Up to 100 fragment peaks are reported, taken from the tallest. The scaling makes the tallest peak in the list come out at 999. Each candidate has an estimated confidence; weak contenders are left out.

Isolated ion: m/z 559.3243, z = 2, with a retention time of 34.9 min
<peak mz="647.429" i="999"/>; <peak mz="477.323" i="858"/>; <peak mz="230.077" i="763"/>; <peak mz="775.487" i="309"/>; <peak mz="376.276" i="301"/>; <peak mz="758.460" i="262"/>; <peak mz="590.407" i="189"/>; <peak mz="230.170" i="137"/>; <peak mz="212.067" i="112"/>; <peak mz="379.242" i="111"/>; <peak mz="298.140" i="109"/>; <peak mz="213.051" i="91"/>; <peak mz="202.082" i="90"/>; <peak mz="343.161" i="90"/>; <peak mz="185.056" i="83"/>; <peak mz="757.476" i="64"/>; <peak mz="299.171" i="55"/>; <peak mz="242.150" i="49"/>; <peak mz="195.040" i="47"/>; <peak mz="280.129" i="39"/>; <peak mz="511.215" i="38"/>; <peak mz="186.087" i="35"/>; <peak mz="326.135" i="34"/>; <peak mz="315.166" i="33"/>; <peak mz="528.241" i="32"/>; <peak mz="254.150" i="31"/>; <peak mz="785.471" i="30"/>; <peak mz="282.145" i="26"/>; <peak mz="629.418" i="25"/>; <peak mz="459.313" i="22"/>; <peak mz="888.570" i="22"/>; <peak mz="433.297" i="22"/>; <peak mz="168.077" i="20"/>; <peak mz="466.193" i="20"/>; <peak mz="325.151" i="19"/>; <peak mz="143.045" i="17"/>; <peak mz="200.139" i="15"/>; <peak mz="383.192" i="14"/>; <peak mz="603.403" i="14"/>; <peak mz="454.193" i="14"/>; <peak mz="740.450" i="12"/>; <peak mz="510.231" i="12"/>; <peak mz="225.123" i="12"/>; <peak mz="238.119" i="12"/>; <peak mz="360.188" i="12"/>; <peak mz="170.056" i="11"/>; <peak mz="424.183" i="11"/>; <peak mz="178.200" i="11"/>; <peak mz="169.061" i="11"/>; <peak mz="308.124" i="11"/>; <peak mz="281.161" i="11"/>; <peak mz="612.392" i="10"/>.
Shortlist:
* GIQNDLTK(tmt) (strong)
Error: -0.1 ppm | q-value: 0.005 | Protein match: Caveolae-associated protein 2 (Cavin2, Q63918) | Protein positions: 92-99 | Observed mass: 1116.634 Da | Order taken from the database: G1-Q3, N4-D5
Peak labels:
y1 376.276
y2 477.323
y3 590.407
b3 299.171
b5 528.241
y2-H2O 459.313
b3-H2O 281.161
b3-NH3 282.145
b5-H2O 510.231
b5-NH3 511.215
int NDL 343.161
whole tag 230.170

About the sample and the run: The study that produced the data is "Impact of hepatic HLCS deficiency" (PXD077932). Sample organism: Mus musculus. Sample details: run type: fraction series; material: liver; genotype: Hlcs floxed; time: 24 h fasted; tmt mix: eGFP-injected control and iCre-injected Hlcs liver knockout; fraction: 12. Enzymatic digestion was performed using trypsin. MS/MS on Orbitrap Fusion Lumos, fragmentation by HCD.